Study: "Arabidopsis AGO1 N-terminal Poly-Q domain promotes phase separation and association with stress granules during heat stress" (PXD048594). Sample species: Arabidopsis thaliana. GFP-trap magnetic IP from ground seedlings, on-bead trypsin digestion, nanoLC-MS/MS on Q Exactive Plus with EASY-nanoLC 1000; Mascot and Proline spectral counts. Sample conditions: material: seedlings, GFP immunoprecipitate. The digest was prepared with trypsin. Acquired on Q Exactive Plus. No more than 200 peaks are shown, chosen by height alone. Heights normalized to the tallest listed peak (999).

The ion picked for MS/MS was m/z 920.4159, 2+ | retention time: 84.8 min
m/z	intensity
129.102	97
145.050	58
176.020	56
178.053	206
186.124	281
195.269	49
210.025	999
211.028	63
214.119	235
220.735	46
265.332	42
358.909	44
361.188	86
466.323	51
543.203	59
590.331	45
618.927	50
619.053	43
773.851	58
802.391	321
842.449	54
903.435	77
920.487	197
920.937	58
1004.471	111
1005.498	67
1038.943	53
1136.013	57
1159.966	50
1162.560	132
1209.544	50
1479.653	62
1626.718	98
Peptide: NVFSDDGTTTPDNTDLK (very likely, 90%)
Elemental formula: C76H118N20O33; Calculated mass: 1838.8170 Da; Error: +0.1 ppm; Observed mass: 1838.817 Da
Fragment matches: 802.391: y7, 186.124: a2, 214.119: b2, 1162.560: y11, 1004.471: y9, 1626.718: y15, 129.102: y1-H2O, 361.188: b3, 903.435: y8, 1479.653: y14, 543.203: int PDNTD